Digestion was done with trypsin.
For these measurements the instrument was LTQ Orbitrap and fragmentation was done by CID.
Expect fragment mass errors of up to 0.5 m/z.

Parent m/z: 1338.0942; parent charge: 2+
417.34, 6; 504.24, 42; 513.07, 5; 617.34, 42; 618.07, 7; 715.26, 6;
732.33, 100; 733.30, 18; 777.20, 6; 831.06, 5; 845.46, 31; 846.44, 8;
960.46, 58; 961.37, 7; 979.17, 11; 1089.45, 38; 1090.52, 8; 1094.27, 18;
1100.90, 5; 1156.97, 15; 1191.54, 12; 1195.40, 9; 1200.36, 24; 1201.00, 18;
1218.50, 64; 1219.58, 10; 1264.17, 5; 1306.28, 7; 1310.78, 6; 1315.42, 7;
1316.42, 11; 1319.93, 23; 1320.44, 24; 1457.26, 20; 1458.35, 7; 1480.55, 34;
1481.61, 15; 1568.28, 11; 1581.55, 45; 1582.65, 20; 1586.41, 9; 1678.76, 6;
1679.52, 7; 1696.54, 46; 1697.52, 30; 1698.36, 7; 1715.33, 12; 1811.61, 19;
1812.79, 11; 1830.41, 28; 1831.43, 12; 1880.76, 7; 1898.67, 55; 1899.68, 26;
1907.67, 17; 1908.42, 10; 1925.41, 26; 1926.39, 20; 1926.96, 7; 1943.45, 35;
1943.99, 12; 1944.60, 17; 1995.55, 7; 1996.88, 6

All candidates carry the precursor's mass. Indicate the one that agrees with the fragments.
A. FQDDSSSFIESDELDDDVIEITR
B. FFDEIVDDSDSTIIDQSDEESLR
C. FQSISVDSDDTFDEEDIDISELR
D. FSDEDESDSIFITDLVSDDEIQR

Answer C: FQSISVDSDDTFDEEDIDISELR. Matching b and y ions: 9 for A, 3 for B, 26 for C and 2 for D.

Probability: 99%
Peak assignments:
y3 417.34
y4 504.24
y5 617.34
y6-NH3 715.26
y6 732.33
y6 isotope 733.30
b7 777.20
y7 845.46
y8 960.46
b9 979.17
y9 1089.45
y9 isotope 1090.52
b10 1094.27
y19^2 1100.90
y20^2 1156.97
y21-H2O^2 1191.54
b11 1195.40
y21^2 1201.00
y10 1218.50
y10 isotope 1219.58
y11-H2O 1315.42
y11-NH3 1316.42
b13 1457.26
b13 isotope 1458.35
y12 1480.55
y12 isotope 1481.61
y13 1581.55
y13 isotope 1582.65
b14 1586.41
y14-H2O 1678.76
y14-NH3 1679.52
y14 1696.54
b15 1715.33
y15 1811.61
y15 isotope 1812.79
b16 1830.41
b16 isotope 1831.43
y16-H2O 1880.76
y16 1898.67
y16 isotope 1899.68
b17 1943.45
y17-H2O 1995.55
y17-NH3 1996.88